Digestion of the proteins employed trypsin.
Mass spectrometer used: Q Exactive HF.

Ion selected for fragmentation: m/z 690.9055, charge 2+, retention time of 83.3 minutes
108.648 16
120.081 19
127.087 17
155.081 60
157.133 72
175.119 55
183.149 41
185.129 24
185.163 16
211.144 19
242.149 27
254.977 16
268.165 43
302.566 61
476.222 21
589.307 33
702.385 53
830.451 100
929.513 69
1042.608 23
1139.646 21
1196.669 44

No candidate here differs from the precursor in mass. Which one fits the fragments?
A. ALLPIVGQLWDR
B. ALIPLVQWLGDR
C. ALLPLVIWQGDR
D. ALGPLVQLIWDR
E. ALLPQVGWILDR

D = ALGPLVQLIWDR.

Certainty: secure
Matched peaks:
127.087  internal GP-28
155.081  internal GP
157.133  a2
175.119  y1
183.149  internal PL-28
185.129  b2
211.144  internal PL
242.149  b3
268.165  internal LGP
476.222  y3
589.307  y4
702.385  y5
830.451  y6
929.513  y7
1042.608  y8
1139.646  y9
1196.669  y10